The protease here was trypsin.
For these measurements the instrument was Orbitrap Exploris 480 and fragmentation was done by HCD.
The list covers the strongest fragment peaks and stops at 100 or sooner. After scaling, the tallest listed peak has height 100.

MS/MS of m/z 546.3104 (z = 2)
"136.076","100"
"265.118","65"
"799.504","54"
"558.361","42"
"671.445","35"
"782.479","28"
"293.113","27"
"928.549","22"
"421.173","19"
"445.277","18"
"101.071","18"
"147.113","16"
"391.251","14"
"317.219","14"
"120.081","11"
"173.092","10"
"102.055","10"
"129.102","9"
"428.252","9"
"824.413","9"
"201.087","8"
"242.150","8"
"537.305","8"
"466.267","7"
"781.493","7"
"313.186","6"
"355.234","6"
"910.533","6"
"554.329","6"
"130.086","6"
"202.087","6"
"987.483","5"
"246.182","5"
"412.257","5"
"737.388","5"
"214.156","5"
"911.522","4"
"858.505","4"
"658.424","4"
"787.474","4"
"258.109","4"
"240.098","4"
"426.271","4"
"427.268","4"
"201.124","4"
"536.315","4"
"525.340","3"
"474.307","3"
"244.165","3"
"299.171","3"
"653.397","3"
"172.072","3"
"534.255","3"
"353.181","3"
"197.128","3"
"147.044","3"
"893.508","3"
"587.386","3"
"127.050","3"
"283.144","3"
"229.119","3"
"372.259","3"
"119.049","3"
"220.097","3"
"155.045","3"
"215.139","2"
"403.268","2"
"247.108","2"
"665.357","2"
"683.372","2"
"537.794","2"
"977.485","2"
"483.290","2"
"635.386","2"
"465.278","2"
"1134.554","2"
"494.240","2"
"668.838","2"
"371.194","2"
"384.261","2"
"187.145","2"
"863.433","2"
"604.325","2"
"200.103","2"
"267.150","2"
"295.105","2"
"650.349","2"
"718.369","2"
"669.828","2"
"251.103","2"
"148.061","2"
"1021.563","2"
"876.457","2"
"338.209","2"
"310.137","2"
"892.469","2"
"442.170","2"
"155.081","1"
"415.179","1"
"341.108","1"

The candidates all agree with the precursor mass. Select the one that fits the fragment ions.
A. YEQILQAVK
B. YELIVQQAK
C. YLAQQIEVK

Best fit: A
Matches (b and y ions) = 11 for A, 4 for B and 3 for C.

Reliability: near certain, 99%
Peak assignments: 101.071 = Q immonium | 102.055 = E immonium | 129.102 = y1-H2O | 130.086 = y1-NH3 | 136.076 = Y immonium | 147.113 = y1 | 200.103 = internal QA | 214.156 = internal QI-CO | 240.098 = internal EQ-H2O | 242.150 = internal QI | 246.182 = y2 | 258.109 = internal EQ | 265.118 = a2 | 293.113 = b2 | 299.171 = internal QAV | 313.186 = internal LQA | 317.219 = y3 | 353.181 = internal EQI-H2O | 355.234 = internal QIL | 371.194 = internal EQI | 412.257 = internal LQAV | 421.173 = b3 | 426.271 = internal ILQA | 427.268 = y4-H2O | 428.252 = y4-NH3 | 445.277 = y4 | 483.290 = internal QILQ | 534.255 = b4 | 537.305 = p-H2O^2 | 537.794 = p-NH3^2 | 558.361 = y5 | 671.445 = y6 | 782.479 = y7-NH3 | 799.504 = y7 | 910.533 = y8-H2O | 911.522 = y8-NH3 | 928.549 = y8
Probable co-eluting peptide: GNEGFFYSSYDKPK [z=3] - 172.072 = b2 | 244.165 = y2 | 372.259 = y3 | 650.349 = y5 | 737.388 = y6 | 824.413 = y7 | 987.483 = y8 | 1134.554 = y9